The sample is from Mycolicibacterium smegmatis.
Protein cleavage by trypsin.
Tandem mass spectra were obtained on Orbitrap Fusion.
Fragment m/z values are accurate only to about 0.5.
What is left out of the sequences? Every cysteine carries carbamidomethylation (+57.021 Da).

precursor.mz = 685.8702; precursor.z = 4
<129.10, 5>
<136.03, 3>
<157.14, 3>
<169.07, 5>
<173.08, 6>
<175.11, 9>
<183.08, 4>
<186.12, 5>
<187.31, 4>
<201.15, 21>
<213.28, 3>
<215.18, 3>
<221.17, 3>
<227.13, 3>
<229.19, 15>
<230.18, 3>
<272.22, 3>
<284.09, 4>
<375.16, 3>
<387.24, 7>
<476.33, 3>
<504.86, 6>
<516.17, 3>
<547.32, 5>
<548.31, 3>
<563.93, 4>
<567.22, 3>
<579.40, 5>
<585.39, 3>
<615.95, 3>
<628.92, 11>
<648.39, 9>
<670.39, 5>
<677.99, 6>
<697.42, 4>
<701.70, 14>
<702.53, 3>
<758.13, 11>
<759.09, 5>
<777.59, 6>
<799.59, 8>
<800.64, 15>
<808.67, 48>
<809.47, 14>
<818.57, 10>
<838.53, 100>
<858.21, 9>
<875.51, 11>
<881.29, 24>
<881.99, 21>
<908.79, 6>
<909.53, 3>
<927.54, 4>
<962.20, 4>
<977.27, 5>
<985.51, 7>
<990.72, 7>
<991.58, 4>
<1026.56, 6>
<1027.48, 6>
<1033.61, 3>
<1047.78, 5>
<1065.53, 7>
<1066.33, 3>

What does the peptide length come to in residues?
Length: 25 residues.

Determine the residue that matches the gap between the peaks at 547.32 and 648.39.
The gap comes to 101.07. The residue that fits is threonine (T), residue mass 101.05.

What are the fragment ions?
175.11	y1 +R
375.16	y3 +LS
476.33	y4 +T
547.32	y5 +A
648.39	y6 +T
818.57	y8 +GI
701.70	y13++
758.13	y14++ +L
808.67	y15++ +T
858.21	y16++ +V
838.53	y23+++
881.29	y24+++ +E
229.19	b2 +VE
1026.56	b9
670.39	b12++ +VTL
962.20	b17++
990.72	b18++ +G
157.14	y1-H2O
201.15	a2
800.64	y22+++ or y8-H2O
875.51	y24-H2O+++ or y24-NH3+++

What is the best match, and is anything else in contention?
VELNRPSETVTLSRPQDGITATLSR (prob. 99%)

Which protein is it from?
Oxppcycle protein OpcA (opcA, I7G8F6), residues 234 to 258.

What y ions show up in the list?
y1, y3, y4, y5, y6, y8, y13, y14, y15, y16, y23 and y24.

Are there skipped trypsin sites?
Zero.